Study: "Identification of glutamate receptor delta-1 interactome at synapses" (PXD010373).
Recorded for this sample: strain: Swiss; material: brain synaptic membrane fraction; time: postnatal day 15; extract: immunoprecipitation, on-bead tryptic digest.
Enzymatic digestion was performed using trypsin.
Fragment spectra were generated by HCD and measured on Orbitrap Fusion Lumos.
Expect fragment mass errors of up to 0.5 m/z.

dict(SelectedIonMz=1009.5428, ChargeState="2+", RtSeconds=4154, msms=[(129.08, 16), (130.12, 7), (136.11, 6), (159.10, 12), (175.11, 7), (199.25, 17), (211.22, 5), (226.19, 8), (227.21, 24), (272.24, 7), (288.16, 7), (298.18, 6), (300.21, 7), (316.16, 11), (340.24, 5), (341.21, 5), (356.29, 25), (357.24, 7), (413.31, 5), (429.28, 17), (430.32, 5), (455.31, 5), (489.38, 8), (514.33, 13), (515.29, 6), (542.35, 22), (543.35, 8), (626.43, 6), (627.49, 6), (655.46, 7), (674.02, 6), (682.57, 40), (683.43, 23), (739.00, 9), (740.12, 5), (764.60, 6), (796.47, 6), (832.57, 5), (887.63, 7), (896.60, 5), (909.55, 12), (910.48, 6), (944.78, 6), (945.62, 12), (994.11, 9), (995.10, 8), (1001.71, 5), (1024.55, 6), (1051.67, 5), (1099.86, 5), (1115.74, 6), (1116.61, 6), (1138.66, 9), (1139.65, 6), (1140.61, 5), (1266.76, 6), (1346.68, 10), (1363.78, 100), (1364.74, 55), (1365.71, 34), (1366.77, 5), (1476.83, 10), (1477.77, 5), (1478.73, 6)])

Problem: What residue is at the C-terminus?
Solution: Arginine (R)

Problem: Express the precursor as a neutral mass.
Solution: The expression (m/z − 1.00728) × 2 evaluates to 2017.071 Da.

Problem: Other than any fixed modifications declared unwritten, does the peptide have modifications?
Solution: No.

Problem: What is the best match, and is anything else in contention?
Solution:
* LIEWLPQNDLLGHSNIR (99%)

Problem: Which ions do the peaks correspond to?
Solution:
W immonium 159.10
y1 175.11
a2 199.25
b2 227.21
y2 288.16
b3 356.29
b3 13C 357.24
y8++ 455.31
y4 489.38
a4 514.33
b4 542.35
b4 13C 543.35
y5 626.43
b5 655.46
y12++ 682.57
y6 683.43
y13++ 739.00
y7 796.47
y15++ 896.60
y8 909.55
y8 13C 910.48
y9 1024.55
y10 1138.66
y10 13C 1139.65
y11 1266.76
y12-NH3 1346.68
y12 1363.78
y12 13C 1364.74
y13 1476.83
y13 13C 1477.77

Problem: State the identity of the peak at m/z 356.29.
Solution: It is b3 at m/z 356.29: the first 3 residues (LIE), charge 1+.

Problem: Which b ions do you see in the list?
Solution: b2, b3, b4 and b5.

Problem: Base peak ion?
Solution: Ion y12 is the peak at m/z 1363.78: the last 12 residues (PQNDLLGHSNIR), charge 1+.